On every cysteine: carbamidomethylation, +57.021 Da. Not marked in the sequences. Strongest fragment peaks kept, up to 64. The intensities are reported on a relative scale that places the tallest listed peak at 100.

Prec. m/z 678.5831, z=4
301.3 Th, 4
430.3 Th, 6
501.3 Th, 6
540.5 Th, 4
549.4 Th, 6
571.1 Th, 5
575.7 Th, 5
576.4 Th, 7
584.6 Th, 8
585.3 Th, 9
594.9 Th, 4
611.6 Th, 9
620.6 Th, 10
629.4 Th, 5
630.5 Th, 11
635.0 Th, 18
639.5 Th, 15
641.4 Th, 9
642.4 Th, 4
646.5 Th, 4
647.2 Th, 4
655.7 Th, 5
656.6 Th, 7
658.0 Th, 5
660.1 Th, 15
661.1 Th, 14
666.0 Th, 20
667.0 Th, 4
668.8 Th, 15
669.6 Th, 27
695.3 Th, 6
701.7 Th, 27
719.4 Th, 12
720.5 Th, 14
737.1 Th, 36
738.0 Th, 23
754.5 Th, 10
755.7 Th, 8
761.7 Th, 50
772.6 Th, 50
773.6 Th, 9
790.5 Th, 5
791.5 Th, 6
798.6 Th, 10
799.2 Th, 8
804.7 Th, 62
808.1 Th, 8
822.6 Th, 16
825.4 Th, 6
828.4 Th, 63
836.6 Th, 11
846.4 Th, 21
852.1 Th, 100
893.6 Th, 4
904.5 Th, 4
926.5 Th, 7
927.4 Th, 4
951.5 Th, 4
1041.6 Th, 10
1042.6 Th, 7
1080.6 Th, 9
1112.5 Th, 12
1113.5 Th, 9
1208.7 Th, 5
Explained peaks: y11++ (594.9), y12++ (630.5), y13++ (666.0), y14++ (701.7), y15++ (737.1), y16++ (772.6), y17++ (808.1), y18++ (836.6), y19++ (893.6), y24+++ (761.7), y25+++ (804.7), y26+++ (828.4), y27+++ (852.1), b4 (301.3), b5 (430.3), b6 (501.3), b7 (629.4), b10 (926.5), b12++ (549.4), b13++ (585.3), b14++ (620.6), b15++ (655.7), b12-NH3 (1080.6), b10 isotope (927.4)
ID: SAAAEAKPEANGAAAAAAATEAKPAEDEK (99%)
Modifications: none
Chemical formula: C112H183N33O45
Theoretical neutral mass: 2710.3046 Da
Error: -0.5 ppm
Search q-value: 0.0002
Protein match: RCC1-like domain-containing protein (CHLRE_12g498450v5, A8JGJ7)
Species: Chlamydomonas reinhardtii
Precursor neutral mass: 2710.303 Da
Order not shown by the fragments: S1-A2, P8-A10, A19-K29

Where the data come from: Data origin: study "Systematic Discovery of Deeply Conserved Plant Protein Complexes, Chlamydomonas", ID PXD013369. The sample analysed here came from Chlamydomonas reinhardtii. Experimental condition: run type: fraction series; material: whole cells; fraction: 50. Cleaved with trypsin. Which fragmentation method? CID. MS2 resolution: low (0.5 m/z tolerance).